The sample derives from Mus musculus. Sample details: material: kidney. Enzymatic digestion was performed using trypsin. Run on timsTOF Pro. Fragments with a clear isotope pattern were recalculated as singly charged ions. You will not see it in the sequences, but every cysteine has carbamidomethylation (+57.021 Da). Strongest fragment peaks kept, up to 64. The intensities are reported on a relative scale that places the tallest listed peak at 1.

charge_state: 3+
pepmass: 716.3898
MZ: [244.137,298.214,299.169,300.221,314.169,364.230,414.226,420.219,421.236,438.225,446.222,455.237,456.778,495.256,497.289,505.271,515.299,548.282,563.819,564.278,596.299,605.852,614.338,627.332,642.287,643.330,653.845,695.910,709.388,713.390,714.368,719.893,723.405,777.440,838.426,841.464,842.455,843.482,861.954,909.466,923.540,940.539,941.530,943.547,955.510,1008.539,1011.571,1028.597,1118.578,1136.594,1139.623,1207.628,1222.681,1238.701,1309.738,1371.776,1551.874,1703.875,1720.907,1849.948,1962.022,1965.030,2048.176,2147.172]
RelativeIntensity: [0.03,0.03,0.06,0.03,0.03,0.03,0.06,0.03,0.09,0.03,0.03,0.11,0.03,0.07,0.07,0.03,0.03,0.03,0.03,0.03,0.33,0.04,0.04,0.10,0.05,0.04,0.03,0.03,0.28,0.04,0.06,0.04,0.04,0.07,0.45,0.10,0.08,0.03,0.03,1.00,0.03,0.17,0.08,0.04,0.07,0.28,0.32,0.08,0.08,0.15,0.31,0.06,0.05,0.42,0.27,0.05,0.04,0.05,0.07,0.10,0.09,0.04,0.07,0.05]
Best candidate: ALIEAEK(+86.04)VAQVAEITYGQK
Confidence: 0.90
Mods: hydroxyisobutyrylation on K7
Calculated monoisotopic mass: 2146.1521 Da
Error: -2.1 ppm
Protein match: Erlin-2 (Erlin2, Q8BFZ9)
Location: 214-232
Annotation:
495.256 → y4
596.299 → y5
709.388 → y6
838.426 → y7
909.466 → y8
455.237 → y8^2+
1008.539 → y9
1136.594 → y10
1207.628 → y11
653.845 → y12^2+
1720.907 → y15
1849.948 → y16
298.214 → b3
627.332 → b6
841.464 → b7
421.236 → b7^2+
940.539 → b8
1011.571 → b9
1139.623 → b10
1238.701 → b11
1309.738 → b12
719.893 → b13^2+
1551.874 → b14
1118.578 → y10-18
1703.875 → y15-17
497.289 → b9-18^2+
299.169 → internal-VAQ
314.169 → internal-IEA